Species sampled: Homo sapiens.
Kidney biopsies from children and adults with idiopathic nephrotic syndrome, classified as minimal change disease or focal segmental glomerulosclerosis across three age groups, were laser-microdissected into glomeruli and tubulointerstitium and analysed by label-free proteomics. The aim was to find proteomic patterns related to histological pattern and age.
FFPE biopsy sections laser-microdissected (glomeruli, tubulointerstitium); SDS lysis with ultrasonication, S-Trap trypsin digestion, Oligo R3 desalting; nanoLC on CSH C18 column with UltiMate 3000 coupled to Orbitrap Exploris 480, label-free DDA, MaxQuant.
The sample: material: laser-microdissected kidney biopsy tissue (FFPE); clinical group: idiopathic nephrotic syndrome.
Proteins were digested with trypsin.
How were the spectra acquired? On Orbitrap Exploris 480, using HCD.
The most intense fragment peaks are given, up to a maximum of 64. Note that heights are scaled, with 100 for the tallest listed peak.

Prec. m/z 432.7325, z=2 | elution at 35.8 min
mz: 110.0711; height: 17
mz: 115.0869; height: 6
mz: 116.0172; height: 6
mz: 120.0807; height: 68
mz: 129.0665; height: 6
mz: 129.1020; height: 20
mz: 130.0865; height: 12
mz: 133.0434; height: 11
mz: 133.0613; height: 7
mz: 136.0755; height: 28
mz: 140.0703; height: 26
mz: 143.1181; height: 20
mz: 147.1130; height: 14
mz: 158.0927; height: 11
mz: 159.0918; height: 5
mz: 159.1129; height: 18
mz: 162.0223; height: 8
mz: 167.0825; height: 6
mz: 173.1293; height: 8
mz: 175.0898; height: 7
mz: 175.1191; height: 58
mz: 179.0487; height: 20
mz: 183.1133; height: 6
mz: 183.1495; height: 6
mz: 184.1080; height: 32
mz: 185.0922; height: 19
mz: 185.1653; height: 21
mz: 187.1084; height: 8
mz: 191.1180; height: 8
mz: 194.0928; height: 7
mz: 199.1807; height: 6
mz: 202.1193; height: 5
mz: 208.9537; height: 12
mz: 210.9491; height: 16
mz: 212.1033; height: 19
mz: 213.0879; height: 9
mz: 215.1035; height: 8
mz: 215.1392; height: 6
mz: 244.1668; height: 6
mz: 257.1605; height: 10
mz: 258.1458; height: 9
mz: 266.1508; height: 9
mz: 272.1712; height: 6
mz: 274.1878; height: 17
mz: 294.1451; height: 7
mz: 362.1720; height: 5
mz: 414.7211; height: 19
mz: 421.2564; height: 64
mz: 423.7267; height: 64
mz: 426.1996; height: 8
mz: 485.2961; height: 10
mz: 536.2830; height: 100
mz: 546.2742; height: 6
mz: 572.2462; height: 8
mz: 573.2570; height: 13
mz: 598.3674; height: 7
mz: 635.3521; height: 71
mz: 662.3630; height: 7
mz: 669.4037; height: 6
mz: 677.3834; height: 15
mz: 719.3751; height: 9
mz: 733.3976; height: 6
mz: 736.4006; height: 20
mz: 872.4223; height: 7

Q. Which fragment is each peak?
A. 175.1191 -> y1, 274.1878 -> y2, 421.2564 -> y3, 536.2830 -> y4, 635.3521 -> y5, 736.4006 -> y6, 158.0927 -> y1-NH3, 257.1605 -> y2-NH3, 719.3751 -> y6-NH3, 212.1033 -> b2-H2O, 213.0879 -> b2-NH3, 426.1996 -> b4-H2O, 202.1193 -> a2, 423.7267 -> p-H2O++, 187.1084 -> int. VD-CO, 215.1035 -> int. VD, 362.1720 -> int. VDF, 120.0807 -> imm. F

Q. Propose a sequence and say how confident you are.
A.
#1 QTVDFVR	99%

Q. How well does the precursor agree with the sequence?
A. Against the calculated m/z of 432.7323, the error is +0.4 ppm.

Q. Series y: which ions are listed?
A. y1, y2, y3, y4, y5 and y6.

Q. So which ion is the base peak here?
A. The peak at m/z 536.2830 is assigned to y4, which represents the last 4 residues (DFVR), charge 1+.

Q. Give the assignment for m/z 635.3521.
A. m/z 635.3521 represents y5, namely the last 5 residues (VDFVR), charge 1+.